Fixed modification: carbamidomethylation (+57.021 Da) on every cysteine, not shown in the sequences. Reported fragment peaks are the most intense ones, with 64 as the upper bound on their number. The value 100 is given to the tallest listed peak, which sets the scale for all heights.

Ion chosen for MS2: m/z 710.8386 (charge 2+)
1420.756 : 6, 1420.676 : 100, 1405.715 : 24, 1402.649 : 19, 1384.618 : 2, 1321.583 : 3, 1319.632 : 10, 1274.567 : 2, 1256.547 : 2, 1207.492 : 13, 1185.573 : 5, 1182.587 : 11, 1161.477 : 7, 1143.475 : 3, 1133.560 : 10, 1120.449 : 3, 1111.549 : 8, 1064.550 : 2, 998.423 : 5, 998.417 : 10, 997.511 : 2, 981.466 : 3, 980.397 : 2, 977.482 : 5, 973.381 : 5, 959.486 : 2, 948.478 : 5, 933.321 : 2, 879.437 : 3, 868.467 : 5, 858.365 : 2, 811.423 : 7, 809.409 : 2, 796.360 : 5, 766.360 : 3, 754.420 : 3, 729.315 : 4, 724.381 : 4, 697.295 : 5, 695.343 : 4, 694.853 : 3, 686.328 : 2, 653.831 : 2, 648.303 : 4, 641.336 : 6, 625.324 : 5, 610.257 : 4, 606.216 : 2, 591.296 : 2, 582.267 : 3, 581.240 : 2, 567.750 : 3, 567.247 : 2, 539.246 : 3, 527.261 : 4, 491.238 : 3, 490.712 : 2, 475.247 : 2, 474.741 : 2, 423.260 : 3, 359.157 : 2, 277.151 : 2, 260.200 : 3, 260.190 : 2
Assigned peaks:
260.200	y2 +IK
423.260	y3 +Y
625.324	y5 +SD
724.381	y6 +V
811.423	y7 +S
948.478	y8 +H
474.741	y8++
1133.560	y10 +AN
1319.632	y12 +GE
359.157	b4
610.257	b6 +NH
697.295	b7 +S
796.360	b8 +V
998.417	b10 +SD
1161.477	b11 +Y
581.240	b11++
1274.567	b12 +I
980.397	b10-H2O
490.712	b10-H2O++
1143.475	b11-H2O
1256.547	b12-H2O
582.267	a6
1420.676	precursor
475.247	y8++ isotope
Proposed sequence: TGEANHSVSDYIK
Match confidence: 0.99
Elemental formula: C60H93N17O23; Matched intensity: 52%; Cleavages seen: 10 of 12; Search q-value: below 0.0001; Measured neutral mass: 1419.663 Da; Stretches of unproven order: G2-E3, S9-D10

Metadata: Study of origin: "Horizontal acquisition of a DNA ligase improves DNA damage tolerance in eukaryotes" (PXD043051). The sample was sourced from Adineta vaga. Sample conditions: material: whole animal soluble protein extract. The proteins had been digested by trypsin. Measurements were performed with timsTOF Pro as the instrument.